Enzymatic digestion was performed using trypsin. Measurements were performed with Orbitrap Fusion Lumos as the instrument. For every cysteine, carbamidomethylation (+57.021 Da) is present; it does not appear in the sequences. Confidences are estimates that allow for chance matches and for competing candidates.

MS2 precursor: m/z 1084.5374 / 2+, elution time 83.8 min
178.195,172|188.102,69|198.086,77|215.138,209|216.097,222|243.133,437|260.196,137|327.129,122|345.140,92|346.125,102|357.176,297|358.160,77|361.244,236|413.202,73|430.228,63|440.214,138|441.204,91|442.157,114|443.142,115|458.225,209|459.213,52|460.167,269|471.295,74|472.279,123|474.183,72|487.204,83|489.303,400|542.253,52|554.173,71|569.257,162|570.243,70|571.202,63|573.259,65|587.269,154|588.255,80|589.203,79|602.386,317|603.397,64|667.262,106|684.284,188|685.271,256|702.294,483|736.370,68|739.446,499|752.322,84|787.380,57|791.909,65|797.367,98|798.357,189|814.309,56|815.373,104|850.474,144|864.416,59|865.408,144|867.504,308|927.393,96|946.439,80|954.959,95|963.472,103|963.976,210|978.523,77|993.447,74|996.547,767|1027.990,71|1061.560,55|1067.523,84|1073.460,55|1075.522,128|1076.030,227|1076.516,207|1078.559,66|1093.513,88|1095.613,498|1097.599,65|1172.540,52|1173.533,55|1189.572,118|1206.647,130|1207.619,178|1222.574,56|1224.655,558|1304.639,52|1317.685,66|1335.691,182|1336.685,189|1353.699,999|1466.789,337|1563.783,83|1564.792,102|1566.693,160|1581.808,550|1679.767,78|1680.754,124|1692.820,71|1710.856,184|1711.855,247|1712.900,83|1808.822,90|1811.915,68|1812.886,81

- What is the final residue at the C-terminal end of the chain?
  K, lysine.

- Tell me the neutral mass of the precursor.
  2167.060 Da, found by subtracting 1.00728 from the m/z and multiplying the difference by 2.

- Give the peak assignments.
  * 260.20 = y(2)+ +IK
* 361.24 = y(3)+ +T
* 489.30 = y(4)+ +Q
* 602.39 = y(5)+ +I
* 739.45 = y(6)+ +H
* 867.50 = y(7)+ +Q
* 996.55 = y(8)+ +E
* 1095.61 = y(9)+ +V
* 1224.66 = y(10)+ +E
* 1353.70 = y(11)+ +E
* 1466.79 = y(12)+ +I
* 1581.81 = y(13)+ +D
* 1710.86 = y(14)+ +E
* 1811.92 = y(15)+ +T
* 963.47 = y(16)++ +N
* 1027.99 = y(17)++ +E
* 243.13 = b(2)+ +LE
* 357.18 = b(3)+ +N
* 458.23 = b(4)+ +T
* 587.27 = b(5)+ +E
* 702.29 = b(6)+ +D
* 815.37 = b(7)+ +I
* 1073.46 = b(9)+ +EE
* 1172.54 = b(10)+ +V
* 1566.69 = b(13)+ +EQH
* 1679.77 = b(14)+ +I
* 471.30 = y(4)-H2O+
* 472.28 = y(4)-NH3+
* 850.47 = y(7)-NH3+
* 978.52 = y(8)-H2O+
* 1206.65 = y(10)-H2O+
* 1207.62 = y(10)-NH3+
* 1335.69 = y(11)-H2O+
* 1336.69 = y(11)-NH3+
* 1563.78 = y(13)-H2O+
* 1564.79 = y(13)-NH3+
* 1692.82 = y(14)-H2O+
* 440.21 = b(4)-H2O+
* 441.20 = b(4)-NH3+
* 569.26 = b(5)-H2O+
* 570.24 = b(5)-NH3+
* 684.28 = b(6)-H2O+
* 685.27 = b(6)-NH3+
* 797.37 = b(7)-H2O+
* 798.36 = b(7)-NH3+
* 927.39 = b(8)-NH3+
* 946.44 = b(16)-NH3++
* 215.14 = a(2)+
* 430.23 = a(4)+
* 787.38 = a(7)+
* 1075.52 = precursor-H2O++
* 1076.03 = precursor-NH3++
* 188.10 = internal NT-CO
* 198.09 = internal NT-H2O
* 216.10 = internal NT
* 327.13 = internal ENT-H2O
* 345.14 = internal ENT
* 346.13 = internal TED
* 358.16 = internal EDI
* 460.17 = internal NTED
* 474.18 = internal ENTE
* 487.20 = internal EDIE
* 963.98 = y(16)++ isotope
* 1711.86 = y(14)+ isotope

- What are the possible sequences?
  LENTEDIEEVEQHIQTIK (prob. 0.99)

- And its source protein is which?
  Lysosomal cobalamin transport escort protein LMBD1 (LMBRD1, Q9NUN5), residues 235 to 252.